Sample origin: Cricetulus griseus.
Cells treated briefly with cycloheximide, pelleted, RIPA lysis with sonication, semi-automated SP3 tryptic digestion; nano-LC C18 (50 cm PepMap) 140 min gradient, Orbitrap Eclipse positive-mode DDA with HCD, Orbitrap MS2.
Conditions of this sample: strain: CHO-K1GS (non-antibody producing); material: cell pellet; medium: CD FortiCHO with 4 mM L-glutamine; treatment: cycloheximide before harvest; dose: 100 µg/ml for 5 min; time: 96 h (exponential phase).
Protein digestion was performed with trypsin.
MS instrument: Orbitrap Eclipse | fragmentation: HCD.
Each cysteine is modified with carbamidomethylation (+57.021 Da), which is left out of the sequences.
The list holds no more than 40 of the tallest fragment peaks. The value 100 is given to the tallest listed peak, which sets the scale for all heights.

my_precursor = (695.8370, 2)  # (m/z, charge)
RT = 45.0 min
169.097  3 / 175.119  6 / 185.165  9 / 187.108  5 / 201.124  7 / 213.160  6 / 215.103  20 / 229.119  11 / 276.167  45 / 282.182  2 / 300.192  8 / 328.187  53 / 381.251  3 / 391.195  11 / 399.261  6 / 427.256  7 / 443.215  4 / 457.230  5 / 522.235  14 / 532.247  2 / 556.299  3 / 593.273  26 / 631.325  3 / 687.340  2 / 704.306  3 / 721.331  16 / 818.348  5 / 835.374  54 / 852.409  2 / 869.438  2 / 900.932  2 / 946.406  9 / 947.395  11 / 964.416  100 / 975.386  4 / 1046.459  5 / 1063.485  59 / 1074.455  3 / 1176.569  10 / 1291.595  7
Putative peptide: VDIVENQAMDTR (prob. 99%)
Mods: none; Molecular formula: C56H95N17O22S; Explained intensity: 95%; Observed mass: 1389.659 Da; Order not shown by the fragments: none
Fragment matches:
- y1, 175.119
- IV-CO internal, 185.165
- a2, 187.108
- DI-CO internal, 201.124
- IV internal, 213.160
- b2, 215.103
- DI internal, 229.119
- y2, 276.167
- a3, 300.192
- b3, 328.187
- y3, 391.195
- a4, 399.261
- b4, 427.256
- DIVE internal, 457.230
- y4, 522.235
- y9^2+, 532.247
- b5, 556.299
- y5, 593.273
- y6-NH3, 704.306
- y6, 721.331
- y7-NH3, 818.348
- y7, 835.374
- b8-NH3, 852.409
- b8, 869.438
- y8-H2O, 946.406
- y8-NH3, 947.395
- y8, 964.416
- y9-NH3, 1046.459
- y9, 1063.485
- y10, 1176.569
- y11, 1291.595